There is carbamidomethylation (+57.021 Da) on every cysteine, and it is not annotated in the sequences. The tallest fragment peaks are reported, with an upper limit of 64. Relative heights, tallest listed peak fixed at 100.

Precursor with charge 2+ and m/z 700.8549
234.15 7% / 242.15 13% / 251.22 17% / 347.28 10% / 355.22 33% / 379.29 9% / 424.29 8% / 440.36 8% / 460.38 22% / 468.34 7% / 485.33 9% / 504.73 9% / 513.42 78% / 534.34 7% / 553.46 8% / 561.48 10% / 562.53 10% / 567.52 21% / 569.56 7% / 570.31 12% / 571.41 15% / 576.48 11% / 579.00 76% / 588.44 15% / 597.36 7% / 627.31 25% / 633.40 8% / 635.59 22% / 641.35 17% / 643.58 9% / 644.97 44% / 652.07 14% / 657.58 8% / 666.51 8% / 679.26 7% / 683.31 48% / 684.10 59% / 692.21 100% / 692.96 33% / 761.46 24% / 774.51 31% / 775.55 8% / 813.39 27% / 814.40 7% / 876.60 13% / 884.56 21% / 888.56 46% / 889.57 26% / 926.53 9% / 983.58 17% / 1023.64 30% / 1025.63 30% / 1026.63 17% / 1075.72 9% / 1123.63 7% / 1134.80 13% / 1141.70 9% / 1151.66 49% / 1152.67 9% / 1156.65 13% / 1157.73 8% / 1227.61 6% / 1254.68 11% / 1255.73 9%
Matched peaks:
m/z 242.15: y2-18
m/z 485.33: a4
m/z 513.42: y9(2+) or b4
m/z 571.41: y5-17 or b10(2+)
m/z 579.00: y10(2+)
m/z 588.44: y5
m/z 627.31: b5
m/z 635.59: y11(2+)
m/z 692.21: precursor-18(2+)
m/z 774.51: y7
m/z 775.55: y7 13C
m/z 813.39: b7
m/z 814.40: b7 13C
m/z 888.56: y8
m/z 889.57: y8 13C
m/z 926.53: b8
m/z 1025.63: y9
m/z 1026.63: y9 13C
m/z 1123.63: b10-18
m/z 1141.70: b10
m/z 1156.65: y10
m/z 1157.73: y10 13C
m/z 1254.68: b11
m/z 1255.73: b11 13C
Putative IDs:
1. MLMHNGEINTIK: 99%
Modified residues: none
Formula: C59H101N17O18S2
Calculated monoisotopic mass: 1399.6952 Da
Matched intensity: 48%
From protein: Glutamate synthase, large subunit (gltB, A0A0H3KEH4)
Protein positions: 239-250
Protein's organism: Staphylococcus aureus
Order not fixed by the main ion series: G6-E7, N9-T10

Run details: The analysed material came from Staphylococcus aureus subsp. aureus str. Newman. Protein digestion was performed with trypsin. Ions fragmented via CID. Expect fragment mass errors of up to 0.5 m/z.